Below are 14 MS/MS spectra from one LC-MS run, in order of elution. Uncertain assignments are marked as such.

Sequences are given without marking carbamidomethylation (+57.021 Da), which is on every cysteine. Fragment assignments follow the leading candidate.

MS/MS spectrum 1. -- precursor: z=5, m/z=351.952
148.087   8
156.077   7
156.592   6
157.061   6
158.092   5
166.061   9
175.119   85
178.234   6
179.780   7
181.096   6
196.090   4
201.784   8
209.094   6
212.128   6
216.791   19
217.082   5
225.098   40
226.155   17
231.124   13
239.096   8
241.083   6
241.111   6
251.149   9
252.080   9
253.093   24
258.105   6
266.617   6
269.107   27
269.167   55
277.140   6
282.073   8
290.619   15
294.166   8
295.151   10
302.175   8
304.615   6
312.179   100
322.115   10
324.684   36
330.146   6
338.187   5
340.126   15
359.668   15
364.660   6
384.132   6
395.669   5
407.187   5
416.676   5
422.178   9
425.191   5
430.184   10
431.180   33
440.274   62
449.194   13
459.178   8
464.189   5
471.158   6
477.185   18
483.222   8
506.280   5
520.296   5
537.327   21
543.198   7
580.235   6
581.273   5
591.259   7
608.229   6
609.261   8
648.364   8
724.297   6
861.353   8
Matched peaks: [(175.119, "y1"), (312.179, "y2"), (156.592, "y2++"), (440.274, "y3"), (537.327, "y4"), (269.167, "y4++"), (179.780, "y4+++"), (269.107, "b2"), (384.132, "b3"), (608.229, "b5"), (304.615, "b5++"), (241.111, "b6+++"), (158.092, "y1-NH3"), (294.166, "y2-H2O"), (295.151, "y2-NH3"), (212.128, "y3-NH3++"), (520.296, "y4-NH3"), (648.364, "y5-H2O"), (324.684, "y5-H2O++"), (395.669, "b7-H3PO4++"), (580.235, "a5"), (225.098, "int. SH"), (226.155, "int. PK"), (251.149, "int. HL"), (253.093, "int. HD"), (322.115, "int. HDS-H2O"), (340.126, "int. HDS"), (477.185, "int. HDSH")]
Hits:
#1 MHDSHLS[Phospho]SDEPKHR	leaning, 70%
#2 MHDSHLSS[Phospho]DEPKHR	doubtful, 25%
The doubt is over which residue is modified.
Taxon: Mus musculus

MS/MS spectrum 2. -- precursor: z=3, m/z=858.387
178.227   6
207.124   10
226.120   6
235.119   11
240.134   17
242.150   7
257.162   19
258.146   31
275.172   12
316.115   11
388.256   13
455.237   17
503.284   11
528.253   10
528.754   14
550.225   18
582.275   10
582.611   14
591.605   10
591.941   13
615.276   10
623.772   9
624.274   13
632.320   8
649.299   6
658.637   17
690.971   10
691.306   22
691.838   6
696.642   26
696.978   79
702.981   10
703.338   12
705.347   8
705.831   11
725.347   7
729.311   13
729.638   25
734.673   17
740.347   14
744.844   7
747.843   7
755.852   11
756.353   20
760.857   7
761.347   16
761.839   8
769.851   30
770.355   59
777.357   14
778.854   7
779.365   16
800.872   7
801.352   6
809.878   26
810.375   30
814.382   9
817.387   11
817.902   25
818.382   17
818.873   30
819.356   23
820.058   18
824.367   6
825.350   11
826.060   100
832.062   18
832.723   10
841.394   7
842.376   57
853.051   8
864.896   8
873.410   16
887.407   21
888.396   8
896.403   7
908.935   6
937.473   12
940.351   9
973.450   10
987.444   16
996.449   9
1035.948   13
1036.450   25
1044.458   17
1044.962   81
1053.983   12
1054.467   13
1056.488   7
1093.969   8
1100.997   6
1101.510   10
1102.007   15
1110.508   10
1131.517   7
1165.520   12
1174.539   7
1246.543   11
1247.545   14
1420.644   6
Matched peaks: [(275.172, "y2"), (388.256, "y3"), (503.284, "y4"), (632.320, "y5"), (937.473, "y8"), (1420.644, "y12"), (817.387, "y14++"), (940.351, "b8"), (1035.948, "b18++"), (257.162, "y2-H2O"), (258.146, "y2-NH3"), (455.237, "b4-H3PO4"), (842.376, "b8-H3PO4"), (528.253, "b10-H3PO4++"), (769.851, "b14-H3PO4++"), (818.382, "b15-H3PO4++"), (1044.458, "b19-H3PO4++"), (1100.997, "b20-H3PO4++"), (1036.450, "b18++ M+1")]
Hits:
#1 RTQS[Phospho]SGQDGRPQEEPHAEDLQK	tentative, 45%
#2 RT[Phospho]QSSGQDGRPQEEPHAEDLQK	doubtful, 25%
#3 RTQSS[Phospho]GQDGRPQEEPHAEDLQK	doubtful, 20%
The doubt is over which residue is modified.
Taxon: Mus musculus

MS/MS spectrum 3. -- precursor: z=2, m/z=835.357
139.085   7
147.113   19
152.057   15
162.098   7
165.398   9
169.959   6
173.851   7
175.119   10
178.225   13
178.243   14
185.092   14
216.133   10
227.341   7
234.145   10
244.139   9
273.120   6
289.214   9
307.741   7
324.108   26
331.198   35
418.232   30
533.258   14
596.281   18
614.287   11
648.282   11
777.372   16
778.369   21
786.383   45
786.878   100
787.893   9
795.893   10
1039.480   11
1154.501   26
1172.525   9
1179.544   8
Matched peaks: [(147.113, "y1"), (234.145, "y2"), (331.198, "y3"), (418.232, "y4"), (533.258, "y5"), (648.282, "y6"), (324.108, "b2"), (216.133, "y2-H2O"), (596.281, "b6-H3PO4"), (1039.480, "b10-H3PO4"), (1154.501, "b11-H3PO4"), (185.092, "int. PS")]
Hits:
#1 RS[Phospho]PSADQSLDDSPSK	tentative, 60%
#2 RSPS[Phospho]ADQSLDDSPSK	doubtful, 25%
#3 RSPSADQS[Phospho]LDDSPSK	doubtful, 15%
The doubt is over which residue is modified.
Taxon: Mus musculus

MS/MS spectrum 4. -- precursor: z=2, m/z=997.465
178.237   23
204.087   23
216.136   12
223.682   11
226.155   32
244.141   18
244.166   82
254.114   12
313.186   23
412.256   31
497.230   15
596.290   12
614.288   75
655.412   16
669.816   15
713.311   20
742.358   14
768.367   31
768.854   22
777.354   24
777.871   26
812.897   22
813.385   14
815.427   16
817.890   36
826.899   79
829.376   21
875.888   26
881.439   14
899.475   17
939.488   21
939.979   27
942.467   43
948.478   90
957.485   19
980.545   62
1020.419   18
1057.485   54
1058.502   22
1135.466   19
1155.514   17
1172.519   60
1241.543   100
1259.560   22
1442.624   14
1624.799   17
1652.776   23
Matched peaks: [(244.166, "y2"), (655.412, "y6"), (244.141, "b2"), (614.288, "b6"), (742.358, "b7"), (829.376, "b8"), (942.467, "b9"), (1057.485, "b10"), (1172.519, "b11"), (875.888, "b16++"), (226.155, "y2-H2O"), (1241.543, "b12-H3PO4"), (713.311, "b14-H3PO4++"), (777.354, "b15-H3PO4++"), (1652.776, "b16-H3PO4"), (826.899, "b16-H3PO4++"), (948.478, "p-H3PO4++"), (216.136, "int. SK"), (313.186, "int. PSK"), (412.256, "int. PSKV")]
Hits:
#1 RSPSADQSLDDS[Phospho]PSKVPK	fairly confident, 90%
#2 RSPSADQSLDDSPS[Phospho]KVPK	doubtful, 10%
The doubt is over which residue is modified.
Calculated mass: 1992.9154 Da | Explained intensity: 60% | Taxon: Mus musculus | Order not shown by the fragments: R1-S2, P3-D6, P13-V16, P17-K18

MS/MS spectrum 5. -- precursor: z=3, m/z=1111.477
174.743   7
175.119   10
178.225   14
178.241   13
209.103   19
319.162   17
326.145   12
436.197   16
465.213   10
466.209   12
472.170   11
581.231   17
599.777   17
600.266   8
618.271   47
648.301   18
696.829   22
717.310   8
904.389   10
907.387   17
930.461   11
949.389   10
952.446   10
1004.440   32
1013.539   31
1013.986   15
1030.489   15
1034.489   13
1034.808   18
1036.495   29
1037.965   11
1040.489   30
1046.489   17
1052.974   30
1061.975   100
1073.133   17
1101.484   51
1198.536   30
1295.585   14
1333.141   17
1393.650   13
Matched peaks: [(465.213, "y4"), (907.387, "y8"), (1004.440, "y9"), (1101.484, "y10"), (1198.536, "y11"), (599.777, "y11++"), (1295.585, "y12"), (648.301, "y12++"), (696.829, "y13++"), (1036.495, "y19++"), (326.145, "b3-H3PO4")]
Hits:
#1 QQS[Phospho]QPTKESS[Phospho]PPREEAPPPPPPTEDSCAK	tentative, 45%
#2 QQSQPTKES[Phospho]S[Phospho]PPREEAPPPPPPTEDSCAK	doubtful, 10%
#3 QQS[Phospho]QPTKES[Phospho]SPPREEAPPPPPPTEDSCAK	doubtful, 10%
#4 QQSQPT[Phospho]KESS[Phospho]PPREEAPPPPPPTEDSCAK	doubtful, 10%
The doubt is over which residue is modified.

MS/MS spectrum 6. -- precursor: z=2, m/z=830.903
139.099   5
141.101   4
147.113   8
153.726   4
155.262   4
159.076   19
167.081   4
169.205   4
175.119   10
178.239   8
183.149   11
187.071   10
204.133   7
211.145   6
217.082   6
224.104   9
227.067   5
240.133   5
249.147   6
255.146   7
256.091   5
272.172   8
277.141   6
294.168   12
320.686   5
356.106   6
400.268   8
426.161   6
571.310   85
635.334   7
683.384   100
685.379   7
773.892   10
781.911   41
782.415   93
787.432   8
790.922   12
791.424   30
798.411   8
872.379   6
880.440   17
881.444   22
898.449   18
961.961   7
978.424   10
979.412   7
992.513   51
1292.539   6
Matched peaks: [(175.119, "y1"), (272.172, "y2"), (683.384, "y7"), (798.411, "y8"), (992.513, "y10"), (294.168, "b2"), (978.424, "b8"), (255.146, "y2-NH3"), (635.334, "y13-H3PO4++"), (277.141, "b2-NH3"), (571.310, "b5-H3PO4"), (880.440, "b8-H3PO4"), (781.911, "p-H3PO4++"), (183.149, "int. LP-CO"), (211.145, "int. LP")]
Hits:
#1 RHPPT[Phospho]PPDPSGGLPR	fairly confident, 90%
Calculated mass: 1659.7883 Da | Explained intensity: 51% | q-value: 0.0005 | Taxon: Mus musculus | Order not shown by the fragments: R1-H2, P3-T5, P9-L13

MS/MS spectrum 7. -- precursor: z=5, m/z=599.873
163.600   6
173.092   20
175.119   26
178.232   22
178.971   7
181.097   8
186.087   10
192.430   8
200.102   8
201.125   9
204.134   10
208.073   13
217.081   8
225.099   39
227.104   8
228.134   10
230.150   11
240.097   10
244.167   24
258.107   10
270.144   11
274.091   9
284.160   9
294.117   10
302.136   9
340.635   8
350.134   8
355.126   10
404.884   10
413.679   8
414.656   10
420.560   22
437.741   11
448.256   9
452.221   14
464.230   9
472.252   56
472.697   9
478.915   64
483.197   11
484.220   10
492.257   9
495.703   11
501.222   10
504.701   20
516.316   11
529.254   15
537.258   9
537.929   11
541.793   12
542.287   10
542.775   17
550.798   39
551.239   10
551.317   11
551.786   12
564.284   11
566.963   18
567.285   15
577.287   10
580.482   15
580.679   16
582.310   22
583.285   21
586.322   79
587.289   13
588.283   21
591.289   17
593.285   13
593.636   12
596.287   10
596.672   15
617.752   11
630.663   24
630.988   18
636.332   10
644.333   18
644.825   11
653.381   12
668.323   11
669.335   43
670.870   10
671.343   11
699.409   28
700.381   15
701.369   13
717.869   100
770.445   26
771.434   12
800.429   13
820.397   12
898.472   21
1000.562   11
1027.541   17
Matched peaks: [(516.316, "y4"), (653.381, "y5"), (448.256, "y7++"), (669.335, "y11++"), (717.869, "y12++"), (478.915, "y12+++"), (630.663, "y16+++"), (225.099, "b2"), (294.117, "b3-H3PO4"), (355.126, "b6-H2O++"), (504.701, "b9-H3PO4++"), (617.752, "b11-H3PO4++")]
Hits:
#1 SHS[Phospho]PTHT[Phospho]PTPETKPPTEDELHQQIK	doubtful, 30%
#2 SHS[Phospho]PTHTPT[Phospho]PETKPPTEDELHQQIK	doubtful, 30%
#3 SHS[Phospho]PT[Phospho]HTPTPETKPPTEDELHQQIK	doubtful, 15%
#4 SHSPTHT[Phospho]PT[Phospho]PETKPPTEDELHQQIK	doubtful, 10%
The doubt is over which residue is modified.
Taxon: Mus musculus

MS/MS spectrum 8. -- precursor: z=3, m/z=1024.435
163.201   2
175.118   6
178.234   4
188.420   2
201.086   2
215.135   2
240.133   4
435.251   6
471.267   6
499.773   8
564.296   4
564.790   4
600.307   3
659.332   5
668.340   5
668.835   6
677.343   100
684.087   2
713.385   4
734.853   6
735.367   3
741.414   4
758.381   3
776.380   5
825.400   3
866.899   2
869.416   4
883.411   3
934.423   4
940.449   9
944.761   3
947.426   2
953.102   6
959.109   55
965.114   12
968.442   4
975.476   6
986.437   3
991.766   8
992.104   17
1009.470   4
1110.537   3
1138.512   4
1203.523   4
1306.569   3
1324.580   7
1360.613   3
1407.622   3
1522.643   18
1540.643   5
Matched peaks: [(175.118, "y1"), (471.267, "y5"), (600.307, "y6"), (713.385, "y7"), (435.251, "y8++"), (499.773, "y9++"), (564.296, "y10++"), (677.343, "y12++"), (734.853, "y13++"), (940.449, "b10"), (1110.537, "y10-NH3"), (668.340, "y12-H2O++"), (668.835, "y12-NH3++"), (776.380, "y14-H3PO4++"), (869.416, "y16-H3PO4++"), (1009.470, "b11-H3PO4"), (1138.512, "b12-H3PO4"), (1324.580, "b14-H3PO4"), (991.766, "p-H3PO4+++"), (201.086, "int. AE"), (992.104, "p-H3PO4+++ M+1")]
Hits:
#1 RGPAETAAADS[Phospho]EADT[Phospho]DPEEERIEAGPAR	fairly confident, 85%
Calculated mass: 3070.2554 Da | Explained intensity: 56% | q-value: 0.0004 | Taxon: Mus musculus | Order not shown by the fragments: R1-D10, S11-T15, P17-E18, A24-A27

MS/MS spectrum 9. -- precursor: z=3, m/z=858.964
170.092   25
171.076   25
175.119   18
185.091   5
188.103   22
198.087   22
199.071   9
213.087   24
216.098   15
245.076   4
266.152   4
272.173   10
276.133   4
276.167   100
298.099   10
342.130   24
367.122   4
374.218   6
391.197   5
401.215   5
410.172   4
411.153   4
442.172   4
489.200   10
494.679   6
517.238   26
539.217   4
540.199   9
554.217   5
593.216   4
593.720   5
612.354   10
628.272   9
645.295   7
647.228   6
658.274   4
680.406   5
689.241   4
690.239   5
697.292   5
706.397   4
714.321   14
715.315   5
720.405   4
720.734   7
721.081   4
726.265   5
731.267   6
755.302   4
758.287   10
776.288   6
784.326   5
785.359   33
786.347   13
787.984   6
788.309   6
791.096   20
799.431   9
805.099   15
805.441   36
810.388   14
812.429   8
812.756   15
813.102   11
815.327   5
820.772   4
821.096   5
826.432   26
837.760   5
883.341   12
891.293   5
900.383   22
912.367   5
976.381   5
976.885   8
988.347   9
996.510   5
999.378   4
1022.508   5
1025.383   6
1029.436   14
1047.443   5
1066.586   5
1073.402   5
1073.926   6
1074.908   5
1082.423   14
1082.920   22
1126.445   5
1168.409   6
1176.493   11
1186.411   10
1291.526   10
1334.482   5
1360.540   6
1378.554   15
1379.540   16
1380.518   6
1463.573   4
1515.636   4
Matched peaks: [(175.119, "y1"), (276.167, "y2"), (391.197, "y3"), (216.098, "b2"), (517.238, "y5-H3PO4"), (645.295, "y6-H3PO4"), (883.341, "y8-H3PO4"), (442.172, "y8-H3PO4++"), (1025.383, "y17-H3PO4++"), (198.087, "b2-H2O"), (199.071, "b2-NH3"), (410.172, "b4-H2O"), (411.153, "b4-NH3"), (539.217, "b5-H2O"), (540.199, "b5-NH3"), (1186.411, "b10-NH3"), (593.216, "b10-H2O++"), (593.720, "b10-NH3++"), (731.267, "b12-H2O++"), (188.103, "a2"), (342.130, "int. PDE"), (489.200, "int. PDEF")]
Hits:
#1 QSPDEFCHSDFEDAS[Phospho]QGS[Phospho]DTR	fairly confident, 85%
#2 QSPDEFCHS[Phospho]DFEDASQGS[Phospho]DTR	doubtful, 5%
The doubt is over which residue is modified.
Calculated mass: 2573.8680 Da | Explained intensity: 31% | Taxon: Mus musculus | Order not shown by the fragments: Q1-S2, P3-S18

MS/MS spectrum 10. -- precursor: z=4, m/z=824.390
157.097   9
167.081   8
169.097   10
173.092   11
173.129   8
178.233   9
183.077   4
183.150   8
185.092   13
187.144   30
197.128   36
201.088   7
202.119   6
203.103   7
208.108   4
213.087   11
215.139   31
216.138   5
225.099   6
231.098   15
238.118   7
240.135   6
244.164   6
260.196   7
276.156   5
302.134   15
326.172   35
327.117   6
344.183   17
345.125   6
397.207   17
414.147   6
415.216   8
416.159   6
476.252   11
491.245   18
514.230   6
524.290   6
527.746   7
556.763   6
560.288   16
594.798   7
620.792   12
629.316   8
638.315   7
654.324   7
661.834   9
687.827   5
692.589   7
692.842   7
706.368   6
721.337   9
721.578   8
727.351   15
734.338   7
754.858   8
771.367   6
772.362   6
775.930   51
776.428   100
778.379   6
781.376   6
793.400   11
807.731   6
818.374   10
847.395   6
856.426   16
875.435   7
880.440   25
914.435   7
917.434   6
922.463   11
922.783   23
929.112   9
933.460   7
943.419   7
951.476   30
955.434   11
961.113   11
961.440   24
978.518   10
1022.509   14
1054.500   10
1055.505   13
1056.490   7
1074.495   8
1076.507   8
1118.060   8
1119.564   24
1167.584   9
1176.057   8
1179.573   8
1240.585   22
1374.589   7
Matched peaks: [(276.156, "y2"), (491.245, "y4"), (706.368, "y6"), (793.400, "y7"), (397.207, "y7++"), (880.440, "y8"), (951.476, "y9"), (1022.509, "y10"), (1119.564, "y11"), (560.288, "y11++"), (215.139, "b2"), (344.183, "b3"), (415.216, "b4"), (933.460, "y9-H2O"), (594.798, "y12-H3PO4++"), (638.315, "y13-H3PO4++"), (197.128, "b2-H2O"), (326.172, "b3-H2O"), (187.144, "a2"), (240.135, "int. PAA"), (302.134, "int. TEA"), (345.125, "int. PSC"), (416.159, "int. APSC")]
Hits:
#1 LTEAPSCSVSISHVGPIADSS[Phospho]PAASSSKSQEK	leaning, 80%

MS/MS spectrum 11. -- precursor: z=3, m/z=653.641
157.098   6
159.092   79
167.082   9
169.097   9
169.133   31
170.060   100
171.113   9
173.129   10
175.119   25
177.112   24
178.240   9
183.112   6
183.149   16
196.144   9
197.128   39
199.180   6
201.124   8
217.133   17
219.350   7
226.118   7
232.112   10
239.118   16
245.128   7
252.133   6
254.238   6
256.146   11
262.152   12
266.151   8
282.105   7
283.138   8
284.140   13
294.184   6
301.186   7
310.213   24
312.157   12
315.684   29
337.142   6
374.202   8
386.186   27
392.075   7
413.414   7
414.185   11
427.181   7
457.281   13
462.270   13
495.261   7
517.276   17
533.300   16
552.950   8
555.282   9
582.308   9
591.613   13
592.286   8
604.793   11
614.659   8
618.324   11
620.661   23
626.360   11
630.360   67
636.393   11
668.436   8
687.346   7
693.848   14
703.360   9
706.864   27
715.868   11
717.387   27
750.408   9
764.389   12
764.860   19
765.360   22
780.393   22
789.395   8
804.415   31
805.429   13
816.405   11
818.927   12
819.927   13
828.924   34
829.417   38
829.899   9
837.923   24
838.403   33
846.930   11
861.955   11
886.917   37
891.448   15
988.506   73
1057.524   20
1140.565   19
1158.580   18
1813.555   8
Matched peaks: [(175.119, "y1"), (262.152, "y2"), (462.270, "y4"), (533.300, "y5"), (630.360, "y6"), (315.684, "y6++"), (717.387, "y7"), (891.448, "y9"), (988.506, "y10"), (764.860, "y15++"), (838.403, "y16++"), (886.917, "y17++"), (591.613, "y17+++"), (284.140, "b2"), (703.360, "b6"), (804.415, "b7"), (245.128, "y2-NH3"), (1158.580, "y12-H3PO4"), (715.868, "y15-H3PO4++"), (789.395, "y16-H3PO4++"), (837.923, "y17-H3PO4++"), (1057.524, "b10-H3PO4"), (256.146, "a2"), (374.202, "int. SGKT"), (517.276, "int. PFSGK"), (618.324, "int. PFSGKT"), (159.092, "imm. W"), (765.360, "y15++ M+1")]
Hits:
#1 WPFSGKTS[Phospho]PSSSPASLSR	fairly confident, 95%
Calculated mass: 1957.8935 Da | Explained intensity: 43% | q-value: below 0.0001 | Taxon: Mus musculus | Order not shown by the fragments: S4-K6, S15-L16

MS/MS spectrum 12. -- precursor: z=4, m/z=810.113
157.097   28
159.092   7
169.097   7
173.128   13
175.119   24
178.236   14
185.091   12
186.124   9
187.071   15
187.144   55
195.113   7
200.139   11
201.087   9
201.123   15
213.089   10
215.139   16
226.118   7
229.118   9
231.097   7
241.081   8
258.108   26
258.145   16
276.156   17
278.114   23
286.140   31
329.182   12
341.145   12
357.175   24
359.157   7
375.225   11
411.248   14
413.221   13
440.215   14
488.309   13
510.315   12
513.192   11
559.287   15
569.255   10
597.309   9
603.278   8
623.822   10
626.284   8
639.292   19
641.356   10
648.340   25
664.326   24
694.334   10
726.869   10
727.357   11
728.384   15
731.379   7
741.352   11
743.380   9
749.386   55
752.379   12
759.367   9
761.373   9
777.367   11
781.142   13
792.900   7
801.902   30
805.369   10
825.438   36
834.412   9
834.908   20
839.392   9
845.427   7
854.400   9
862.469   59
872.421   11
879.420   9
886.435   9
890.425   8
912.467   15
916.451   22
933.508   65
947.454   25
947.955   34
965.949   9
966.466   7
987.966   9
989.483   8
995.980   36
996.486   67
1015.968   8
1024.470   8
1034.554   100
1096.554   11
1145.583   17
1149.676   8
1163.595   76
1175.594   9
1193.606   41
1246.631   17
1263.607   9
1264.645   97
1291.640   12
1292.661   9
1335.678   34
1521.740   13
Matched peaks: [(175.119, "y1"), (411.248, "y3"), (510.315, "y4"), (641.356, "y5"), (728.384, "y6"), (825.438, "y7"), (413.221, "y7++"), (912.467, "y8"), (1096.554, "y10"), (1193.606, "y11"), (597.309, "y11++"), (1015.968, "y18++"), (215.139, "b2"), (1175.594, "y11-H2O"), (916.451, "y17-H3PO4++"), (187.144, "a2")]
Hits:
#1 TLYNVEEEDNTPSTHFS[Phospho]PPSSPSMVVHR	doubtful, 35%
#2 TLYNVEEEDNTPS[Phospho]THFSPPSSPSMVVHR	doubtful, 30%
#3 TLYNVEEEDNTPST[Phospho]HFSPPSSPSMVVHR	doubtful, 15%
#4 TLYNVEEEDNT[Phospho]PSTHFSPPSSPSMVVHR	doubtful, 5%
The doubt is over which residue is modified.
Taxon: Mus musculus
Another precursor seems to contribute: VGEATETALTCLVEK/2 at m/z 810.91, with b2 157.097, y2 276.156, b3 286.140, b4 357.175, y3 375.225, y4 488.309, y5 648.340, y6 749.386, y7 862.469, y8 933.508, y9 1034.554, y10 1163.595, y11 1264.645, y12 1335.678, y14 1521.740

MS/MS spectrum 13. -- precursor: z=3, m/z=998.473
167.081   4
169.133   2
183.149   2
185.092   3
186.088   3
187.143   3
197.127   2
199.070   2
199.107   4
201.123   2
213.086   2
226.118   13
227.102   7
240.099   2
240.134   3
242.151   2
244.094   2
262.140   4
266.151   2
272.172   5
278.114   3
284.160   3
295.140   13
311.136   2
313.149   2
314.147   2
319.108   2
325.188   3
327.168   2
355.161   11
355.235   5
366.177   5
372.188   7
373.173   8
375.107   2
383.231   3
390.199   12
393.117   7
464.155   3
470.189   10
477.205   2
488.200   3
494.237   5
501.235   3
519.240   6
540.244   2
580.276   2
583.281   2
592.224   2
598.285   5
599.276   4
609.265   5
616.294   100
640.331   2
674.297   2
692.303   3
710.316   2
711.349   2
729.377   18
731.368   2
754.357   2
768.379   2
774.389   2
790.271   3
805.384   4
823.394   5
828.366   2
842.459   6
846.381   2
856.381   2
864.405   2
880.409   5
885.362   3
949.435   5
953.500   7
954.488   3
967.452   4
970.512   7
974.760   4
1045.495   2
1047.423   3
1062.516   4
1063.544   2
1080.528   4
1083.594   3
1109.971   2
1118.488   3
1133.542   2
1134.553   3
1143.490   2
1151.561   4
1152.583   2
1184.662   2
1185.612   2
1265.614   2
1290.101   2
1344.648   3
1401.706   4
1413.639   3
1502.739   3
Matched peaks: [(262.140, "y2"), (390.199, "y3"), (519.240, "y4"), (616.294, "y5"), (729.377, "y6"), (842.459, "y7"), (970.512, "y8"), (1083.594, "y9"), (1184.662, "y10"), (1401.706, "y12"), (1502.739, "y13"), (1265.614, "y24++"), (393.117, "b3"), (464.155, "b4"), (372.188, "y3-H2O"), (373.173, "y3-NH3"), (501.235, "y4-H2O"), (598.285, "y5-H2O"), (599.276, "y5-NH3"), (953.500, "y8-NH3"), (864.405, "y16-NH3++"), (167.081, "b2-H3PO4"), (295.140, "b3-H3PO4"), (375.107, "b3-H2O"), (366.177, "b4-H3PO4"), (494.237, "b5-H3PO4"), (609.265, "b6-H3PO4"), (710.316, "b7-H3PO4"), (790.271, "b7-H2O"), (823.394, "b8-H3PO4"), (880.409, "b9-H3PO4"), (967.452, "b10-H3PO4"), (1047.423, "b10-H2O"), (1080.528, "b11-H3PO4"), (1151.561, "b12-H3PO4"), (186.088, "int. GQ"), (199.107, "int. PE-CO"), (201.123, "int. SL"), (226.118, "int. PQ"), (227.102, "int. PE"), (242.151, "int. IQ"), (244.094, "int. QD"), (314.147, "int. AGGQ"), (319.108, "int. TGC"), (355.161, "int. PEQ"), (355.235, "int. IQL"), (470.189, "int. PEQD"), (540.244, "int. PQAQD")]
Hits:
#1 S[Phospho]PQAQDTLGSLAGGQTGCTIQLLPEQDK	confident, 99%
Calculated mass: 2992.3849 Da | Explained intensity: 72% | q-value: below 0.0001 | Taxon: Mus musculus | Order not shown by the fragments: S1-Q3, Q5-Q15, G17-C18, D27-K28

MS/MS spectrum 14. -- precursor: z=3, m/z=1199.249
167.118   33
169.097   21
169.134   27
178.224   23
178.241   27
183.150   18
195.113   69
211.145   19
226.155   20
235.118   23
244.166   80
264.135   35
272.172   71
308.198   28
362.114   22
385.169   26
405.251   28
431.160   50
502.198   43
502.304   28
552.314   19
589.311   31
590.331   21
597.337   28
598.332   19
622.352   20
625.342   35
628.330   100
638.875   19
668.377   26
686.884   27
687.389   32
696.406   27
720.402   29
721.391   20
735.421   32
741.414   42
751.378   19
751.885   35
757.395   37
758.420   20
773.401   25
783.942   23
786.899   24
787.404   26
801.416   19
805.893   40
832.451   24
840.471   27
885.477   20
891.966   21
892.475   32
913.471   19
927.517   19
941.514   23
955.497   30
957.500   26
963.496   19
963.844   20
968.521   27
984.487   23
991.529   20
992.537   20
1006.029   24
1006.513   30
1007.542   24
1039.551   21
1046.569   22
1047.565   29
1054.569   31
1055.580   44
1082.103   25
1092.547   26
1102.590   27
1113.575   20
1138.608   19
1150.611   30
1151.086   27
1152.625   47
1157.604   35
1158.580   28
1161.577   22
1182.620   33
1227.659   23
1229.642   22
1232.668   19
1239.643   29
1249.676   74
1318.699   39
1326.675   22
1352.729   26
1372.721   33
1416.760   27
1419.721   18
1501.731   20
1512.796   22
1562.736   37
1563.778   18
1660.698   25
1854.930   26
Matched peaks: [(272.172, "y2"), (597.337, "y5"), (668.377, "y6"), (840.471, "y8"), (968.521, "y10"), (1039.551, "y11"), (1138.608, "y12"), (431.160, "b4"), (502.198, "b5"), (721.391, "y7-H2O")]
Hits:
#1 [Acetyl]-MEGAAVS[Phospho]AAGDGPAVETGLPGSPLEAVAGATAAPVEPR	tentative, 45%
#2 [Acetyl]-MEGAAVSAAGDGPAVETGLPGS[Phospho]PLEAVAGATAAPVEPR	doubtful, 10%
The doubt is over which residue is modified.

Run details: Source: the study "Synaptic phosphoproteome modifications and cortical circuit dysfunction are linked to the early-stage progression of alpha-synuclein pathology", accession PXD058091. Sample species: Mus musculus. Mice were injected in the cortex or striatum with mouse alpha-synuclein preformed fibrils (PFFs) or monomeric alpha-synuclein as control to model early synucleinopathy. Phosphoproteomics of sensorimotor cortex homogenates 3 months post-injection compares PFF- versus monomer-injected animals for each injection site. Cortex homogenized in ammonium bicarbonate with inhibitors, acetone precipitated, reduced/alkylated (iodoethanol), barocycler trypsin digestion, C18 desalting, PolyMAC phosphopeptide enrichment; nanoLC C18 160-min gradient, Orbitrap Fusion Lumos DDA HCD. Conditions of this sample: strain: C57; material: sensorimotor cortex homogenate; treatment: monomeric alpha-synuclein (control); time: 3 months post-injection; extract: phosphopeptide enrichment (PolyMAC). Digested with trypsin. Instrument used: Orbitrap Fusion Lumos. Fragmentation used: HCD.